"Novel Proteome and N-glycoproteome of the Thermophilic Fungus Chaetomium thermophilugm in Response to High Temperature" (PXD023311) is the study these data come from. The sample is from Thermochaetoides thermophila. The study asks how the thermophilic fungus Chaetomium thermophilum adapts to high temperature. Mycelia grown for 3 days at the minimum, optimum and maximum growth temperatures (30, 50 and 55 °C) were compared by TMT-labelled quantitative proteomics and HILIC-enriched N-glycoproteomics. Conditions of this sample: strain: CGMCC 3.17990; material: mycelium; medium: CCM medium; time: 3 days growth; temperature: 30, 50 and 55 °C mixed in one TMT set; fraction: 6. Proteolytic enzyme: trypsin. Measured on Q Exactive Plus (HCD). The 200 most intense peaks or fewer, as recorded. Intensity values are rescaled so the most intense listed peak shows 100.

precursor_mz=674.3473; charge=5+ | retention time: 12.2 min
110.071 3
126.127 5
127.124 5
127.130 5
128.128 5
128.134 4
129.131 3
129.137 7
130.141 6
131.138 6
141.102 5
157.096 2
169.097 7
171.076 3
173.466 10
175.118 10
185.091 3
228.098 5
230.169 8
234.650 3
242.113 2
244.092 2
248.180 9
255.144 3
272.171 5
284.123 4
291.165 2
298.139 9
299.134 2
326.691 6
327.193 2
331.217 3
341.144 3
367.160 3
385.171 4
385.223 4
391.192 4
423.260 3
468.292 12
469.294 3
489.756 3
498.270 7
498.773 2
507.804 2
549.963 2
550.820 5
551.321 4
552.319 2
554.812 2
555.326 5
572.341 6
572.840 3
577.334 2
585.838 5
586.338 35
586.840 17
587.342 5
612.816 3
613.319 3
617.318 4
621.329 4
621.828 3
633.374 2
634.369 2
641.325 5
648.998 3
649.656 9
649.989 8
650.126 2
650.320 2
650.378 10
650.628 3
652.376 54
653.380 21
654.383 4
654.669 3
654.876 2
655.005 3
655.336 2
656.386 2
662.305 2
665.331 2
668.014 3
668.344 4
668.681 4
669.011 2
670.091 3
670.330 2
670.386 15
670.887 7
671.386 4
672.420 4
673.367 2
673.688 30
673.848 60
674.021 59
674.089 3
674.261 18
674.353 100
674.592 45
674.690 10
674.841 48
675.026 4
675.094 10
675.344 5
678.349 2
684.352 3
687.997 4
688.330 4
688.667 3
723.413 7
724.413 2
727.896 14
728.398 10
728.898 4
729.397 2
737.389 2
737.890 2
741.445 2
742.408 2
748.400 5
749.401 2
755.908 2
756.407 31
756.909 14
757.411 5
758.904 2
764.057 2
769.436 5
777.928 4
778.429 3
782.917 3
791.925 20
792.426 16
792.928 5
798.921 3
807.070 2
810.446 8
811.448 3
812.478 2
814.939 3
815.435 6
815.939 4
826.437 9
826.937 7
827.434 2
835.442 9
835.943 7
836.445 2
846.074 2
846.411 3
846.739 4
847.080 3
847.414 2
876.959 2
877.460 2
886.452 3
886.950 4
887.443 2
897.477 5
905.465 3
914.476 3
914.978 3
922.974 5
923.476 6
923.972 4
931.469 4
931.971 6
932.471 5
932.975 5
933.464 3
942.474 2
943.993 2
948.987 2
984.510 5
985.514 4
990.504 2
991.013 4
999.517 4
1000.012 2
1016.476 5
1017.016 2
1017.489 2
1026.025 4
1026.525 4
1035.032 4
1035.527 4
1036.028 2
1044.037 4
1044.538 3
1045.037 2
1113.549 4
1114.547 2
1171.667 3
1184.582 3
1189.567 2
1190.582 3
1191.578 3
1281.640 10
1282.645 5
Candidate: [+229.1629]-EEK[+229.1629]PASAPAN[+0.9840]GASTGSTAPAESSSAPSPVPR (98%)
Elemental formula: C136[13C]8H233N37[15N]2O53
Monoisotopic mass: 3366.6945 Da
Explained intensity: 45%
Bonds covered: 21 of 30
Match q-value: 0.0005
Source protein: DUF2433 domain-containing protein (CTHT_0043510, G0S8V0)
Position in protein: 603-633
Species: Chaetomium thermophilum
Order not fixed by the main ion series: E1-K3, P4-S6, P8-A9, T14-G15, S16-A18, P28-V29
Matched peaks:
ion	m/z
reporter ion	126.127
reporter ion	127.124
reporter ion	127.130
reporter ion	128.128
reporter ion	128.134
reporter ion	129.131
reporter ion	129.137
reporter ion	130.141
reporter ion	131.138
internal-PA-CO	141.102
internal-PS-CO	157.096
internal-PA	169.097
y1	175.118
internal-PS	185.091
whole tag	230.169
y4²⁺	234.650
internal-AN[+0.9840]G	244.092
y2-NH3	255.144
y2	272.171
internal-PAN[+0.9840]	284.123
internal-PAE	298.139
y6²⁺	326.691
y6²⁺ M+1	327.193
a1	331.217
internal-PAN[+0.9840]G	341.144
internal-PAES	385.171
b3²⁺	423.260
y4	468.292
y4 M+1	469.294
b6²⁺	550.820
b6²⁺ M+1	551.321
y5	555.326
b7-H2O²⁺	577.334
b7²⁺	586.338
b7²⁺ M+1	586.840
b7²⁺ M+2	587.342
y6-H2O	634.369
y13²⁺	641.325
y6	652.376
y6 M+1	653.380
y6 M+2	654.383
b9²⁺	670.386
b9²⁺ M+1	670.887
b9²⁺ M+2	671.386
y7	723.413
y7 M+1	724.413
b10²⁺	727.896
b10²⁺ M+1	728.398
b10²⁺ M+2	728.898
b10²⁺ M+3	729.397
b11²⁺	756.407
b11²⁺ M+1	756.909
b11²⁺ M+2	757.411
b12-H2O²⁺	782.917
b12²⁺	791.925
b12²⁺ M+1	792.426
b12²⁺ M+2	792.928
y8	810.446
y8 M+1	811.448
b13-H2O²⁺	826.437
b13-H2O²⁺ M+1	826.937
b13-H2O²⁺ M+2	827.434
b13²⁺	835.442
b13²⁺ M+1	835.943
b13²⁺ M+2	836.445
b14-H2O²⁺	876.959
b14-H2O²⁺ M+1	877.460
y9	897.477
b15-H2O²⁺	905.465
b15²⁺	914.476
b15²⁺ M+1	914.978
b16-H2O²⁺	948.987
y10	984.510
y10 M+1	985.514
b17-H2O²⁺	999.517
b17-H2O²⁺ M+1	1000.012
b18-H2O²⁺	1035.032
b18-H2O²⁺ M+1	1035.527
b18-H2O²⁺ M+2	1036.028
b18²⁺	1044.037
b18²⁺ M+1	1044.538
b18²⁺ M+2	1045.037
y11	1113.549
y11 M+1	1114.547
b7	1171.667
y12	1184.582
y13	1281.640
y13 M+1	1282.645